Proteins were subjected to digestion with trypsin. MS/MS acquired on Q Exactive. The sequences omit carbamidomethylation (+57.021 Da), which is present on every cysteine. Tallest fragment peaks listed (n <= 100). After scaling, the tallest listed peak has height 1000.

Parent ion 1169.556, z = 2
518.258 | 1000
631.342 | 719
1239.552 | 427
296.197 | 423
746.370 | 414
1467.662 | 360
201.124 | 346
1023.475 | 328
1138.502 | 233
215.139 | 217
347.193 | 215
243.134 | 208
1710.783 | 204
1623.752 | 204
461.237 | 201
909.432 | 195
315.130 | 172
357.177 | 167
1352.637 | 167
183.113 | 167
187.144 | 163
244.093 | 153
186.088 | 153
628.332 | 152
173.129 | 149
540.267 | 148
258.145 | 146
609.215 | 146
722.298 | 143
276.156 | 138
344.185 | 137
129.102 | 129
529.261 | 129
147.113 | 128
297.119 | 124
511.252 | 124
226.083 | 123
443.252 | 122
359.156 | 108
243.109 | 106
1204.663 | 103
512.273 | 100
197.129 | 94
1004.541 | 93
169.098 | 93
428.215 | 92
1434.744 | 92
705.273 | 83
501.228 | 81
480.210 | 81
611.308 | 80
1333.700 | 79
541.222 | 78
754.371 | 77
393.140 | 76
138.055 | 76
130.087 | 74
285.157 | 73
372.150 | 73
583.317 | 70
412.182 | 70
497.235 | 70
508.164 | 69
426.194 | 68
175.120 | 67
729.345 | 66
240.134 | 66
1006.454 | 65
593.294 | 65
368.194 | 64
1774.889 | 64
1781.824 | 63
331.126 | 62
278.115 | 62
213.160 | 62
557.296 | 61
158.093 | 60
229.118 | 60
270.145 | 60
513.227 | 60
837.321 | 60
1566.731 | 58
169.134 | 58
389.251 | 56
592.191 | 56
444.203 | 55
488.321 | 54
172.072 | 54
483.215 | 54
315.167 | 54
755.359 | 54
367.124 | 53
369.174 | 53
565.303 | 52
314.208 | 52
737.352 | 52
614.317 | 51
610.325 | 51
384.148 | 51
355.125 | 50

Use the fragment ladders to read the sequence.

From precursor m/z 1169.556 and charge 2+, the neutral mass comes to 2337.097 Da.

y series, C-terminal residue first, counted from water plus a proton (19.018):
y1 147.113: +128.095 = K
y2 276.156: +129.043 = E
y3 347.193: +71.037 = A
y4 461.237: +114.044 = N
y5 518.258: +57.021 = G
y6 631.342: +113.084 = L/I
y7 746.370: +115.028 = D
y8 909.432: +163.062 = Y
y9 1023.475: +114.043 = N
y10 1138.502: +115.027 = D
y11 1239.552: +101.050 = T
y12 1352.637: +113.085 = L/I
y13 1467.662: +115.025 = D
y14 1566.731: +99.069 = V
y15 1623.752: +57.021 = G
y16 1710.783: +87.031 = S
y17 1781.824: +71.041 = A
From the final y ion to the full peptide (MH+): 556.28 = an unresolved gap

Series: b; read from: N-terminus; start: a proton (1.007):
b2 201.124: +200.117 = perhaps L/I + S, or T + V (order unknown)
b3 314.208: +113.084 = L/I
b4 443.252: +129.044 = E
b5 557.296: +114.044 = N
b6 628.332: +71.036 = A

Reading, N- to C-terminus: [gap 200.117]LENASGVDLTDNYDLGNAEK (unresolved stretches are given as masses). I and L are not distinguished.

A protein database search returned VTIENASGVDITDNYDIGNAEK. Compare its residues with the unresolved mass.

- VT: calculated 200.116, observed 200.117
Its calculated mass is 2337.097 Da, and the precursor gives 2337.097.

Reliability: 0.99
Annotated peaks: y1-H2O+ (129.102), y1-NH3+ (130.087), y1+ (147.113), internal NA-CO (158.093), internal GN (172.072), a2+ (173.129), b2-H2O+ (183.113), internal NA (186.088), internal TI-CO (187.144), internal TI-H2O (197.129), b2+ (201.124), internal TI (215.139), internal EN-H2O (226.083), internal DI (229.118), internal GNA (243.109), internal IE (243.134), internal EN (244.093), y2-H2O+ (258.145), y2+ (276.156), internal NY (278.115), internal IGN (285.157), b3-H2O+ (296.197), internal ENA-H2O (297.119), b3+ (314.208), internal ENA (315.130), internal ASGV (315.167), internal TDN (331.126), internal TIE (344.185), y3+ (347.193), internal IEN (357.177), internal SGVD (359.156), internal GNAE (372.150), internal DNY (393.140), internal IENA (428.215), b4+ (443.252), y4+ (461.237), y5-NH3+ (501.228), y5+ (518.258), b5-NH3+ (540.267), b5+ (557.296), b6-H2O+ (610.325), b6-NH3+ (611.308), y6-NH3+ (614.317), b6+ (628.332), y6+ (631.342), y7-NH3+ (729.345), y7+ (746.370), b8-H2O+ (754.371), b8-NH3+ (755.359), y8+ (909.432), y9-NH3+ (1006.454), y9+ (1023.475), y10+ (1138.502), y11+ (1239.552), y12+ (1352.637), y13+ (1467.662), y14+ (1566.731), y15+ (1623.752), y16+ (1710.783), y17+ (1781.824)